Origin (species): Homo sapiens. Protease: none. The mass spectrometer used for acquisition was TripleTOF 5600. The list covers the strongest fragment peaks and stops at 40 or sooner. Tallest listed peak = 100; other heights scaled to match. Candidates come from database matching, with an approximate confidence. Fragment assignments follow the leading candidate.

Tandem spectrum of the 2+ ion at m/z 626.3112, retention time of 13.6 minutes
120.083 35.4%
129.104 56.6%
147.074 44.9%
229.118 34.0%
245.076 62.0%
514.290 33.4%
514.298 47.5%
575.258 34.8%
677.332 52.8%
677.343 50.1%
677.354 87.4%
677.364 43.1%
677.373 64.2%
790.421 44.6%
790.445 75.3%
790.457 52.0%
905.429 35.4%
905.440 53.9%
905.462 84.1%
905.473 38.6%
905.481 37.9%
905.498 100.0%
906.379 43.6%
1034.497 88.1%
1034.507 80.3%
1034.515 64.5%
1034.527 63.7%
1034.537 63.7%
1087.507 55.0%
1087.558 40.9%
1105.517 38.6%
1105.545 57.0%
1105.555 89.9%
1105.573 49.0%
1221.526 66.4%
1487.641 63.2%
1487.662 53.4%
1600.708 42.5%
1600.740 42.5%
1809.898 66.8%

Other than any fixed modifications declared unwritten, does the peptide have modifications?
No modifications to list.

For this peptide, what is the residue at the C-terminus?
Residue: glycine (G).

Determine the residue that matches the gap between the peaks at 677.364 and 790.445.
The distance between the peaks is 113.081, which fits the residue mass of leucine or isoleucine (L/I), 113.084.

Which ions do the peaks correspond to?
ion	m/z
y2+ +AG	147.074
b5+	514.298
b6+ +Y	677.364
b7+ +L	790.445
b8+ +D	905.473
b9+ +E	1034.515
b10+ +A	1105.555
y11-H2O+	1105.517

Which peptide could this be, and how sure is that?
KNSIAYLDEAAG
Estimated probability: 99%

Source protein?
Collagen alpha-1(II) chain (COL2A1, P02458), residues 1394 to 1405.

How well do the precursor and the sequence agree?
Error in ppm: -5.1 (calculated m/z 626.3144).